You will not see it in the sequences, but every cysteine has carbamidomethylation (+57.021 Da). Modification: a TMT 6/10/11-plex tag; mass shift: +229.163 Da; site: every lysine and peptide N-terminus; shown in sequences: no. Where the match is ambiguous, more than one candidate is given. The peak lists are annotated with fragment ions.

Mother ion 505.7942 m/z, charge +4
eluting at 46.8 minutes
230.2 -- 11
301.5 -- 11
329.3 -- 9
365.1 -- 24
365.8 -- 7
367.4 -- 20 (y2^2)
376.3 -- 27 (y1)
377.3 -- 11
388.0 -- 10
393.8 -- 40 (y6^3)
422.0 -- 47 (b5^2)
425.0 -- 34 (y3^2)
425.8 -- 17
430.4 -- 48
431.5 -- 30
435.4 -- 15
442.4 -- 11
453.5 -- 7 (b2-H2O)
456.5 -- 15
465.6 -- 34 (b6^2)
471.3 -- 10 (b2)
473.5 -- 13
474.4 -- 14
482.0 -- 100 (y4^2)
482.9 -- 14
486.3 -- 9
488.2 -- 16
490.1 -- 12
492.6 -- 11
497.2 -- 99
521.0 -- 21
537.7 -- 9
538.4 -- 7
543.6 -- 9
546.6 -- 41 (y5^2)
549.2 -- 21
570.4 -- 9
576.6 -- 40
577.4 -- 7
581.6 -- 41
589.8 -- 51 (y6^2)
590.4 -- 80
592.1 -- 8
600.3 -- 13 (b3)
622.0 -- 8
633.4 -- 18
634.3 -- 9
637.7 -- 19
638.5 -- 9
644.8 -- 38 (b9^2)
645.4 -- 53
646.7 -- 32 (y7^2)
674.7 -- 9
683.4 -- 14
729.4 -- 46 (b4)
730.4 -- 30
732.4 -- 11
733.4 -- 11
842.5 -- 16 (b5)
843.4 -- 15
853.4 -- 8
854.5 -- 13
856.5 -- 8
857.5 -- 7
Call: LQEELSENDKK
Estimated confidence: 0.99
Mods: only the fixed ones
Calculated monoisotopic mass: 2019.1457 Da
Matched intensity: 38%
Protein match: Structural maintenance of chromosomes protein 2 (SMC2, O95347)
Precursor neutral mass: 2019.148 Da

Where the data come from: Material from Homo sapiens was analysed. Recorded for this sample: run type: fraction series; strain: Jurkat; material: cells; health: T-cell acute lymphoblastic leukemia cell line; time: 4 hours; tmt channels: vehicle (DMSO) x3, ALV1 1 µM, ALV2 1 µM; fraction: 3. Digestion of the proteins employed trypsin. Spectra from Orbitrap Fusion Lumos, fragmentation method CID. Fragment m/z values are accurate only to about 0.5.